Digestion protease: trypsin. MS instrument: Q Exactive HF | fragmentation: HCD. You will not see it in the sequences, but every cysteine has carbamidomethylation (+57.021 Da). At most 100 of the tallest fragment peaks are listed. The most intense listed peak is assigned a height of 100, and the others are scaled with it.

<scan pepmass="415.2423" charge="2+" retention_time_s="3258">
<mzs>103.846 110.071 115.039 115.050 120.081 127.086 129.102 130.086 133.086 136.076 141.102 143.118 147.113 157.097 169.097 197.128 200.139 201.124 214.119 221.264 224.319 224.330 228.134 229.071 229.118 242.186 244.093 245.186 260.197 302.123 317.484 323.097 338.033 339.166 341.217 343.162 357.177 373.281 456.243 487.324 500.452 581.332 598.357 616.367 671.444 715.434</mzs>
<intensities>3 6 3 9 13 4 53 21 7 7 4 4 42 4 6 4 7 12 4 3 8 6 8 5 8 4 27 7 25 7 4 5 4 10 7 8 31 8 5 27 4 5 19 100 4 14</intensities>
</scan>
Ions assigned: 147.113 y(1) +K; 260.197 y(2) +L; 373.281 y(3) +L; 487.324 y(4) +N; 616.367 y(5) +E; 715.434 y(6) +V; 115.050 b(2) +GG; 214.119 b(3) +V; 343.162 b(4) +E; 129.102 y(1)-H2O; 130.086 y(1)-NH3; 242.186 y(2)-H2O; 598.357 y(5)-H2O; 157.097 internal GV; 200.139 internal NL-CO; 201.124 internal VE-CO; 228.134 internal NL; 229.118 internal VE; 244.093 internal EN; 339.166 internal ENL-H2O; 341.217 internal NLL; 357.177 internal ENL; 456.243 internal VENL
Candidate sequences: {"GGVENLLK": "very strong"}
Formula: C36H64N10O12
Theoretical neutral mass: 828.4705 Da
Share of listed intensity explained: 79%
Bonds covered: 6 of 7
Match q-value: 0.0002
Precursor neutral mass: 828.470 Da